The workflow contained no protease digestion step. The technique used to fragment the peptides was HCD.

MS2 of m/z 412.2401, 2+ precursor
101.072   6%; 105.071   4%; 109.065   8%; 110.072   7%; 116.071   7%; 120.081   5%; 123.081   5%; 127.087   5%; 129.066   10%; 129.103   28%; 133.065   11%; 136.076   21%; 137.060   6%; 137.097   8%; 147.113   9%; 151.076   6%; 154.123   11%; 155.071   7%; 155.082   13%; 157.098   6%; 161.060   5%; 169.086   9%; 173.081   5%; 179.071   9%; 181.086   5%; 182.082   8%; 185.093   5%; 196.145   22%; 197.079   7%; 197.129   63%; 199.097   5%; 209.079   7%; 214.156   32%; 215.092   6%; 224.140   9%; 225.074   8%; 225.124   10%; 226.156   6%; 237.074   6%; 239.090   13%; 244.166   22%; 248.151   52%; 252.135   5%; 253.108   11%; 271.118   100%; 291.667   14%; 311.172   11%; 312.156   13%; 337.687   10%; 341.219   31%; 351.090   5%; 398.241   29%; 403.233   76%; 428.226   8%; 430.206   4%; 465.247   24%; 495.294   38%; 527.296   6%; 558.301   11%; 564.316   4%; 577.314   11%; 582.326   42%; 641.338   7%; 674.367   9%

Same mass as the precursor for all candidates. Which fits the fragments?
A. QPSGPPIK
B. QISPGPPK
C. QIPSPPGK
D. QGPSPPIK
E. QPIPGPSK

The peptide is QISPGPPK (B). Matched fragment ions of the b and y series: 1 for A, 8 for B, 4 for C, 1 for D and 1 for E.

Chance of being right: 99%
Peak assignments: 101.072 [a1], 127.087 [internal-PG-CO], 129.103 [y1-H2O], 147.113 [y1], 155.082 [internal-PG], 157.098 [internal-SP-CO], 185.093 [internal-SP], 214.156 [a2], 224.140 [b2-H2O], 225.124 [b2-NH3], 226.156 [y2-H2O], 244.166 [y2], 248.151 [y5++], 252.135 [internal-PGP], 291.667 [y6++], 311.172 [b3-H2O], 312.156 [b3-NH3], 341.219 [y3], 398.241 [y4], 403.233 [prec-H2O++], 465.247 [b5-H2O], 495.294 [y5], 564.316 [y6-H2O], 582.326 [y6]